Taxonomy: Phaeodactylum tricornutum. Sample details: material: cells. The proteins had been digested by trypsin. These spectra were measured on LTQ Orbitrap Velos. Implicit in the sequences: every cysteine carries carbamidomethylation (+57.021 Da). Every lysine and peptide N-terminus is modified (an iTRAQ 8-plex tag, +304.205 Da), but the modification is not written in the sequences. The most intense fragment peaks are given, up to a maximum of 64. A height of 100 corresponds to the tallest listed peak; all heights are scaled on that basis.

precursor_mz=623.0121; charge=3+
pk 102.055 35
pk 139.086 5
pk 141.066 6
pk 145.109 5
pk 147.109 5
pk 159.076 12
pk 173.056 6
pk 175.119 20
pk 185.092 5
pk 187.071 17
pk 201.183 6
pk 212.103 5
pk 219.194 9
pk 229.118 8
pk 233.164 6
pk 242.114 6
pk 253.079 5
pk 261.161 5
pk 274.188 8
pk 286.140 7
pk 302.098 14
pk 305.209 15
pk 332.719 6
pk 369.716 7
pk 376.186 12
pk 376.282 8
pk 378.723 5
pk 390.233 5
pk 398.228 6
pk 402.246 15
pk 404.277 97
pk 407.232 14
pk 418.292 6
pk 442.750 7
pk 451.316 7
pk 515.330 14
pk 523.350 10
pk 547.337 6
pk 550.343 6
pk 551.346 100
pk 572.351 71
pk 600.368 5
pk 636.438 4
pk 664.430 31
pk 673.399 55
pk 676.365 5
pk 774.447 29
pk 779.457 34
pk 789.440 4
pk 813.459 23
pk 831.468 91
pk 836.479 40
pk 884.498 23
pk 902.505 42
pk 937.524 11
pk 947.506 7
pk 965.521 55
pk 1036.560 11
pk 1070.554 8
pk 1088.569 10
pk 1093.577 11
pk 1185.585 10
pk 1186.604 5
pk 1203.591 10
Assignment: VFIDGEAGTTGLQVR
Estimated probability: 0.99
Modifications: only the fixed ones | Calculated mass: 1866.0154 Da | Precursor mass error: -0.5 ppm | Intensity explained: 88% | Backbone bonds with an ion: 14 of 14 | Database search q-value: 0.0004 | Source protein: Uncharacterized protein (PTTT1_LOCUS6797, A0A8J9SZC6) | Location: 41-55 | Precursor neutral mass: 1866.014 Da | Stretches of unproven order: none
Fragment annotation:
102.055	E immonium
141.066	internal GT-H2O
159.076	internal GT
173.056	internal DG
175.119	y1
187.071	internal GE
229.118	internal ID
233.164	internal FI-CO
261.161	internal FI
274.188	y2
286.140	internal IDG
302.098	internal DGE
376.186	internal FID
376.282	a1
378.723	y7-H2O++
402.246	y3
404.277	b1
407.232	y8-H2O++
442.750	y9-H2O++
515.330	y4
523.350	a2
551.346	b2
572.351	y5
636.438	a3
664.430	b3
673.399	y6
774.447	y7
779.457	b4
813.459	y8-H2O
831.468	y8
836.479	b5
884.498	y9-H2O
902.505	y9
937.524	a6
947.506	b6-H2O
965.521	b6
1036.560	b7
1070.554	y11-H2O
1088.569	y11
1093.577	b8
1185.585	y12-H2O
1203.591	y12